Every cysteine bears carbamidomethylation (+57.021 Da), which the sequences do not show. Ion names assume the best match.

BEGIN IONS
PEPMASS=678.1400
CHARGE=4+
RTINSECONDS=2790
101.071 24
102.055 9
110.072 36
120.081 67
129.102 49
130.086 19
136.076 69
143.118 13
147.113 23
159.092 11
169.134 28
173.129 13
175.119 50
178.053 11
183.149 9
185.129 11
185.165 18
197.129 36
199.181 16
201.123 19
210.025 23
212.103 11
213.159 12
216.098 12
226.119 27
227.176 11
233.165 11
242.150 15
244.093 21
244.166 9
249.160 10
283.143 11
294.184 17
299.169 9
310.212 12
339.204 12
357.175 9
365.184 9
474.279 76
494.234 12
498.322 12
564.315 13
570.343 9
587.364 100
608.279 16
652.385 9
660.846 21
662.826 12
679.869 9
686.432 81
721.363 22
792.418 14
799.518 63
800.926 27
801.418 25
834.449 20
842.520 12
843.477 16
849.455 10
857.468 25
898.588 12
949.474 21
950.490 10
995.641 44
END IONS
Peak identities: [(587.364, "y5"), (686.432, "y6"), (474.279, "y4"), (799.518, "y7"), (175.119, "y1"), (995.641, "y9"), (197.129, "int(PV)"), (110.072, "imm H"), (169.134, "int(PV-CO)"), (226.119, "int(PQ)"), (800.926, "b14^2+"), (857.468, "b15^2+"), (101.071, "imm Q"), (721.363, "b6"), (244.093, "b2"), (949.474, "b8"), (834.449, "b7"), (185.165, "int(VL-CO)"), (294.184, "y5^2+"), (199.181, "int(LL-CO)"), (608.279, "b5"), (242.150, "int(QL)"), (792.418, "b14-NH3^2+"), (216.098, "a2"), (494.234, "b4"), (213.159, "int(VL)"), (498.322, "y9^2+"), (898.588, "y8"), (310.212, "int(IPV)"), (339.204, "int(PQL)"), (227.176, "int(LL)"), (102.055, "imm E"), (299.169, "int(LQG)"), (357.175, "b3")]
Sequence: NELHNLLDKPQLQGIPVLVLGNKR selected as M+1 [40%]; NELHNLLDKPQLQ(+0.98)GIPVLVLGNKR [25%]; NELHNLLDKPQ(+0.98)LQGIPVLVLGNKR [20%]

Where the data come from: Sample organism: Homo sapiens. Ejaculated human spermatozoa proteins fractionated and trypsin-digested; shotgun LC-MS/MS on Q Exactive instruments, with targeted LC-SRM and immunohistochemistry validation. Sample details: material: ejaculated spermatozoa. Proteins were cut into peptides with trypsin. Fragmentation was carried out by HCD.